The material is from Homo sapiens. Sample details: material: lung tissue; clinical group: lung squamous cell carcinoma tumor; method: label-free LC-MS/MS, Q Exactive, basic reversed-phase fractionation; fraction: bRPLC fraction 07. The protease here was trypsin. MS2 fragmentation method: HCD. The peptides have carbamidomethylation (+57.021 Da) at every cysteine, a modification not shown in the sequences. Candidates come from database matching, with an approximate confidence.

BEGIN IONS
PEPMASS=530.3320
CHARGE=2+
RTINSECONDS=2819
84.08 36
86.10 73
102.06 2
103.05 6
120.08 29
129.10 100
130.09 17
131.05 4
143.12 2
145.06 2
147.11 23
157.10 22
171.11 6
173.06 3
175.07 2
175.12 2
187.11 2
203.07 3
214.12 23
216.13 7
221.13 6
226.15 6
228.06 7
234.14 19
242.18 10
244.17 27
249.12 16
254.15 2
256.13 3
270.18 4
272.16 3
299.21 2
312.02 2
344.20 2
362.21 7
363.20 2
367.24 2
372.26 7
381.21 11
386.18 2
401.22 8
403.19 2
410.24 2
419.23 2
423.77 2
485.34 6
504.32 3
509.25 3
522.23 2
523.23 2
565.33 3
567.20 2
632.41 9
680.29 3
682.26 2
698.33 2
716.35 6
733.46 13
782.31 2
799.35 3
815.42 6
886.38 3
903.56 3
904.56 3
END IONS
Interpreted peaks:
- 147.11: y1
- 244.17: y2
- 372.26: y3
- 485.34: y4
- 632.41: y5
- 733.46: y6
- 367.24: y6 2+
- 423.77: y7 2+
- 903.56: y8
- 157.10: b1
- 214.12: b2
- 130.09: y1-NH3
- 226.15: y2-H2O
- 410.24: b4-H2O
- 129.10: a1
- 299.21: a3
- 143.12: internal GL-CO
- 171.11: internal GL
- 221.13: internal TF-CO
- 242.18: internal LK
- 249.12: internal TF
- 254.15: internal GLT-H2O
- 272.16: internal GLT
- 344.20: internal LTF-H2O
- 362.21: internal LTF
- 419.23: internal GLTF
- 84.08: K-NH3 immonium
- 86.10: L/I immonium
- 120.08: F immonium
Matches: {"(+43.01)-LGLTFLKPK": "99%"}
Modified residues: carbamylation on the N-terminus
Chemical formula: C51H86N12O12
Protein match: Tubulin-specific chaperone D (TBCD, Q9BTW9)
Residues: 304-312
Taxon: Homo sapiens
Observed mass: 1058.649 Da
Order taken from the database: none